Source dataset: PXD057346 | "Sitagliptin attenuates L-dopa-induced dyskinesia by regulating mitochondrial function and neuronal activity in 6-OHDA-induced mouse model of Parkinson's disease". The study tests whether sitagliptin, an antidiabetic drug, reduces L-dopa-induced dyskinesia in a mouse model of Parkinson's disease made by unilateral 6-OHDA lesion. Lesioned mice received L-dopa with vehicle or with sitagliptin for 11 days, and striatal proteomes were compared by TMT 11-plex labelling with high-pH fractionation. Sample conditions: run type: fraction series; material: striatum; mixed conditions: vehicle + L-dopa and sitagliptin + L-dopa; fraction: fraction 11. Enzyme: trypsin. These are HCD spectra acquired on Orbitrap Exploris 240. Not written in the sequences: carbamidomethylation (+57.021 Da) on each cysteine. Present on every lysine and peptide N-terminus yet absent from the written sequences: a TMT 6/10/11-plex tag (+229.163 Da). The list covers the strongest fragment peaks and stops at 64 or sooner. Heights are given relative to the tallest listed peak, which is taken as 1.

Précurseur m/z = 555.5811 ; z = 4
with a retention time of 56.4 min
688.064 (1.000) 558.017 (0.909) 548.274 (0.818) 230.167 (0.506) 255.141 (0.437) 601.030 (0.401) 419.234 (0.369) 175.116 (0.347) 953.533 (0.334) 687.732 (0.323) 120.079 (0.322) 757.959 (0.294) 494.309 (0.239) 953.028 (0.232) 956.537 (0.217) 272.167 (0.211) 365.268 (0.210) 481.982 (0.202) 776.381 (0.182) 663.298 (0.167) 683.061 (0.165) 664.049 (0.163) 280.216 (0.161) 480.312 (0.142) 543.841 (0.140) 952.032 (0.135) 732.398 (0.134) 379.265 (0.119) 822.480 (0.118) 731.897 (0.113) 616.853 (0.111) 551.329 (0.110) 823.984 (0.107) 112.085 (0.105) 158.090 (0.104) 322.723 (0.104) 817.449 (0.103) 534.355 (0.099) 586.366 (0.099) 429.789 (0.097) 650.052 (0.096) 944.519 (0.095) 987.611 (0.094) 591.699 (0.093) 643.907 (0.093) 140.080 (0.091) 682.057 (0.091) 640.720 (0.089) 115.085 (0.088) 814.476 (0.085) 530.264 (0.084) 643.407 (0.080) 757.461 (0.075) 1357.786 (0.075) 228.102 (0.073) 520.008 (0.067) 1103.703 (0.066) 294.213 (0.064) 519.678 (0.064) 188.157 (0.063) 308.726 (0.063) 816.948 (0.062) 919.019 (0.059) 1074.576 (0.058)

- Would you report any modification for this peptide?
  No, there is none to report.

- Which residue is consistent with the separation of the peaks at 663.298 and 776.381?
  Peak-to-peak difference 113.083; matches leucine or isoleucine (L/I), residue mass 113.084.

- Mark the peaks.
  112.085 = immonium R-NH3, 120.079 = immonium F, 158.090 = y1-NH3, 175.116 = y1, 230.167 = whole tag, 255.141 = y2-NH3, 272.167 = y2, 294.213 = b1++, 322.723 = b2++, 379.265 = b3++, 419.234 = y3, 429.789 = b4++, 481.982 = b7+++, 494.309 = b5++, 519.678 = b8+++, 520.008 = b8+++ 13C, 530.264 = y4-H2O, 543.841 = b6++, 548.274 = y4, 551.329 = p-NH3++++, 558.017 = b9+++, 586.366 = int EVK, 601.030 = b10+++, 616.853 = y8++, 650.052 = b11+++, 663.298 = y5, 731.897 = y10++, 732.398 = y10++ 13C, 776.381 = y6, 816.948 = y12++, 817.449 = y12++ 13C, 987.611 = b5

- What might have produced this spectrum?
  1) KGLTEVKIDEFPR (near certain, 99%)

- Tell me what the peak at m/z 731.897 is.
  Peak m/z 731.897 -> y10++: the last 10 residues (TEVKIDEFPR), charge 2+.

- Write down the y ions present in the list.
  y1, y2, y3, y4, y5, y6, y8, y10 and y12.

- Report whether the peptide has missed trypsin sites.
  2, namely after K1 and K7.